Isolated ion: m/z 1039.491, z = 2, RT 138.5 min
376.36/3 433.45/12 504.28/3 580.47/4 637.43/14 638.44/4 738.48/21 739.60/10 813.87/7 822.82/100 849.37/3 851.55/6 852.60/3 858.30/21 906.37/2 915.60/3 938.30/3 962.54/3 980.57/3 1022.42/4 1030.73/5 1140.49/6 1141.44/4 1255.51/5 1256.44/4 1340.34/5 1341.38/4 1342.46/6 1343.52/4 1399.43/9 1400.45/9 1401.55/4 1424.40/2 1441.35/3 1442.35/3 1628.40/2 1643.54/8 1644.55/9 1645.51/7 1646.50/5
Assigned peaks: 376.36 -> y1; 433.45 -> y2; 580.47 -> y3; 637.43 -> y4; 738.48 -> y5; 851.55 -> y6; 980.57 -> y7; 1140.49 -> y8; 1255.51 -> y9; 1342.46 -> y10; 1399.43 -> y11; 1643.54 -> y13; 822.82 -> y13^2; 858.30 -> y14^2; 915.60 -> y15^2; 938.30 -> b9; 1340.34 -> b12; 1441.35 -> b13; 962.54 -> y7-H2O; 906.37 -> y15-H2O^2; 504.28 -> a5; 638.44 -> y4 M+1; 739.60 -> y5 M+1; 852.60 -> y6 M+1; 1141.44 -> y8 M+1; 1256.44 -> y9 M+1; 1341.38 -> b12 M+1; 1343.52 -> y10 M+1; 1400.45 -> y11 M+1; 1644.55 -> y13 M+1
Proposed peptide: FTDAPFGSDC[Carbamidomethyl]EITGFGK[TMT6plex], probability 99%
Formula: C90[13C]4H137N20[15N]O30S
Calculated monoisotopic mass: 2076.9665 Da
Matched intensity: 87%
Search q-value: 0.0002
Protein match: Urokinase-type plasminogen activator (Plau, P06869)
Position in protein: 306-322
Species: Mus musculus

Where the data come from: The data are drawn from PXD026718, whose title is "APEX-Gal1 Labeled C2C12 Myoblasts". The biological source of the sample is Mus musculus. Sample conditions: strain: C2C12; material: myoblast cells; treatment: APEX-galectin-1 proximity labeling; extract: streptavidin enrichment of biotinylated proteins. Digest: trypsin. The mass spectrometer used was Orbitrap Fusion, with CID as the fragmentation method. The fragment scans are low resolution (about ±0.5 m/z).